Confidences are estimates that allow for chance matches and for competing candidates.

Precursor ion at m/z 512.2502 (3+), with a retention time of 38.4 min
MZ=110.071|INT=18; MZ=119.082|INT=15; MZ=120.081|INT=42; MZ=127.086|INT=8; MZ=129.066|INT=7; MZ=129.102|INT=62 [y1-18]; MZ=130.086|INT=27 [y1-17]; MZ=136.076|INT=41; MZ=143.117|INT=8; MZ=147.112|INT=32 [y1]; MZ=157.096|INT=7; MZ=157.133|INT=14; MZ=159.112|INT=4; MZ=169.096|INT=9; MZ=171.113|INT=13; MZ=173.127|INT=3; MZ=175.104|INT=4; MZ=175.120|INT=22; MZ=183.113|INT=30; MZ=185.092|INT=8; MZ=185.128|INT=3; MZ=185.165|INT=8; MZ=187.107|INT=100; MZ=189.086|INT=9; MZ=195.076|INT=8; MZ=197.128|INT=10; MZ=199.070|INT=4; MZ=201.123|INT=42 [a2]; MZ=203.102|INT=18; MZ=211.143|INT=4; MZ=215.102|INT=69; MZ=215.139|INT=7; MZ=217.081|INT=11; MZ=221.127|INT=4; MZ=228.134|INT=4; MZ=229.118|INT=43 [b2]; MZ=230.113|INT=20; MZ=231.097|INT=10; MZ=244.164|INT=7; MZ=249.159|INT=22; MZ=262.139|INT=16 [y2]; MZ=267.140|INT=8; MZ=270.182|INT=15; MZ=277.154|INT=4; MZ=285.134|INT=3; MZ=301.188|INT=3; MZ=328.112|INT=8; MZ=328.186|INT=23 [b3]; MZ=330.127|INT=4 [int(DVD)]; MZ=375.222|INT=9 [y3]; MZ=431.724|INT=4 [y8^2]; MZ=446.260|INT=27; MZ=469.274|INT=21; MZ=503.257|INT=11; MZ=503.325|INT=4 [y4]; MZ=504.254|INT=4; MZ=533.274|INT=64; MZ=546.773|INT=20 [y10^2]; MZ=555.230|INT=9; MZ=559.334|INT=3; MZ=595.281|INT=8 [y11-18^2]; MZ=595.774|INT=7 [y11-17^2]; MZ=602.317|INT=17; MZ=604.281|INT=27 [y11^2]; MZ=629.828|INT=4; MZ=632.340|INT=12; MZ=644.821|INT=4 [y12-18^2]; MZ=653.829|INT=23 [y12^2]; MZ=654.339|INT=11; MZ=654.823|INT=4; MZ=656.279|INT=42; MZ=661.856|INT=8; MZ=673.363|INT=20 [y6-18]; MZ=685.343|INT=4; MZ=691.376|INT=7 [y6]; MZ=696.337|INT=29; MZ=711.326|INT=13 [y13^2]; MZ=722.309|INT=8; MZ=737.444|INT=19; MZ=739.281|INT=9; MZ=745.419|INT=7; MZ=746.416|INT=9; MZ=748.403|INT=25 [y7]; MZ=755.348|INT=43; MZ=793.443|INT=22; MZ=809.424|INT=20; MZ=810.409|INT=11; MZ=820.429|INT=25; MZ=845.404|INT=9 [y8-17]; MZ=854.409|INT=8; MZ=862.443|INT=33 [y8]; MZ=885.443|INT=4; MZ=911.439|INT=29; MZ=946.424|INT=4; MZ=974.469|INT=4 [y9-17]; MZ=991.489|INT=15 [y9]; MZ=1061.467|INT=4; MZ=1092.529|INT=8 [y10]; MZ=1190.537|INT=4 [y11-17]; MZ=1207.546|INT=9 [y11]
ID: LDVDTENGGMKLDK, probability 0.99
Elemental formula: C63H107N17O25S | Calculated monoisotopic mass: 1533.7345 Da | Explained intensity: 31% | Bonds covered: 12 of 13 | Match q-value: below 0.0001 | Residues whose order the peaks leave open: G9-M10
Likely also present: IGVVTC[Carbamidomethyl]YGR/2 at m/z 512.76, with b2 171.113, y1 175.120, b3 270.182, y4 555.230, y5 656.279, y6 755.348, y8 911.439

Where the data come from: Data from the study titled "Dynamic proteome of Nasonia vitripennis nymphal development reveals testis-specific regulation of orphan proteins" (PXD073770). In terms of species, the sample is from Nasonia vitripennis. Proteolysis was carried out with trypsin. Acquisition instrument: Q Exactive HF.